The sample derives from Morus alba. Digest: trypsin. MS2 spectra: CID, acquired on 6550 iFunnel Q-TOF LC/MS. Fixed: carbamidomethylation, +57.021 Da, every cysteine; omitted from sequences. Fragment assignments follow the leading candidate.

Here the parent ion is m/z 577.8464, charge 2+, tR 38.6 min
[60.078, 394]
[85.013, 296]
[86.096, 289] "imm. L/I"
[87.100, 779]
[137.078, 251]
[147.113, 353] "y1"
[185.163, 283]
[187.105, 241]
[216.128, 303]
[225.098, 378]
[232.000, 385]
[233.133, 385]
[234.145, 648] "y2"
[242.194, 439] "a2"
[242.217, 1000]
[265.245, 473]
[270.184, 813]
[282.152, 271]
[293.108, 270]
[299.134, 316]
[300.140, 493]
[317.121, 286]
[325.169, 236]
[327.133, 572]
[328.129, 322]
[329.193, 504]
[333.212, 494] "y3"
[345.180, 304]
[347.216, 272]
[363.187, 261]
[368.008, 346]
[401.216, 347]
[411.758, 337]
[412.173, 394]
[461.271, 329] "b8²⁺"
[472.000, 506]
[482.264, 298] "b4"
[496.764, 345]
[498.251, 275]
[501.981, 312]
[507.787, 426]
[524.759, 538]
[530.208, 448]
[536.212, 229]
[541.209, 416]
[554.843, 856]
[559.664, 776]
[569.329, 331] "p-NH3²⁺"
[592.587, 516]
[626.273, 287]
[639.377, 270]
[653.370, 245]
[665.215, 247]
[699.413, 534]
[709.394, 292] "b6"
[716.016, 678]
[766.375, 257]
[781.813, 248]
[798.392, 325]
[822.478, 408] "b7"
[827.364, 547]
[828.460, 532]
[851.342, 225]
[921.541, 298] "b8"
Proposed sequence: RIPDNIIVSK
Confidence in the match: 0.95
Theoretical neutral mass: 1153.6819 Da
Bonds covered: 5 of 9
Protein: DNA repair RAD52-like protein (L484_004699, W9SHJ2)
Position in protein: 105-114